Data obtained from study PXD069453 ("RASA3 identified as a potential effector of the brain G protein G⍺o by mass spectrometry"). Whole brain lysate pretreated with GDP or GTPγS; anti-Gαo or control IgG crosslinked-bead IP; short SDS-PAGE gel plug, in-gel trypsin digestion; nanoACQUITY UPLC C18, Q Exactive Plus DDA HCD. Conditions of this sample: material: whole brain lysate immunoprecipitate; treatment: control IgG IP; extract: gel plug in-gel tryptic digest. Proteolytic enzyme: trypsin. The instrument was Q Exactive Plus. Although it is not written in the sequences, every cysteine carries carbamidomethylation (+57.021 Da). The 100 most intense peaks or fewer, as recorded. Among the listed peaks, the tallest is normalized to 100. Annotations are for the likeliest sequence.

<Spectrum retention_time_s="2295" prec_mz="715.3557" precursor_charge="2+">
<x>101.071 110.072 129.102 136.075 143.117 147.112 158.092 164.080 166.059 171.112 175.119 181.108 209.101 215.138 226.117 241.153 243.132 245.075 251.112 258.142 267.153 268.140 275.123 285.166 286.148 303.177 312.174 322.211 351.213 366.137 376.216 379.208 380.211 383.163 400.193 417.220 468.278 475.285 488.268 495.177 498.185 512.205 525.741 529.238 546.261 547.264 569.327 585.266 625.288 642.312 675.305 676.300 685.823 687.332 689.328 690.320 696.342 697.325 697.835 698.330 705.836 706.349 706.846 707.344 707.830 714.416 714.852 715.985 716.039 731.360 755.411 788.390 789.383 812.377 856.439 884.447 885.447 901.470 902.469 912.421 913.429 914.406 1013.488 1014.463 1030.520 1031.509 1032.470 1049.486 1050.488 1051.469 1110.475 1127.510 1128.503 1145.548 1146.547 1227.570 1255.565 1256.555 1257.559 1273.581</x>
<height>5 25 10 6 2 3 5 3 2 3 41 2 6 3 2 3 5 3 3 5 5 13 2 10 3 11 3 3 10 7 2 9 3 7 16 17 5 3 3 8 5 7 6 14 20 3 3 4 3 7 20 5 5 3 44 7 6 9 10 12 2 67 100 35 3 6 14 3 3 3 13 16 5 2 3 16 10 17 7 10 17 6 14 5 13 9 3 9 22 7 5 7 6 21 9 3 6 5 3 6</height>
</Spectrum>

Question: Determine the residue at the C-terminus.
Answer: Arginine, R.

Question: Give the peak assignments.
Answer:
y1+ +R 175.119
y2+ +Q 303.177
y3+ +N 417.220
y4+ +E 546.261
y5+ +E 675.305
y6+ +I 788.390
y7+ +L 901.470
y8+ +E 1030.520
y9+ +D 1145.548
b2+ +QR 285.166
b3+ +D 400.193
b4+ +E 529.238
b5+ +L 642.312
b6+ +I 755.411
b7+ +E 884.447
b8+ +E 1013.488
y1-NH3+ 158.092
y2-NH3+ 286.148
b2-H2O+ 267.153
b2-NH3+ 268.140
b3-NH3+ 383.163
b4-NH3+ 512.205
b5-NH3+ 625.288
a1+ 101.071
parent-H2O++ 706.349
parent-NH3++ 706.846
internal-EL-CO 215.138
internal-EL 243.132
internal-DE 245.075
y4+ iso1 547.264
parent-NH3++ iso1 707.344
b7+ iso1 885.447
y7+ iso1 902.469
y9+ iso1 1146.547

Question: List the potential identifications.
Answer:
1) QRDELIEENQR: 99%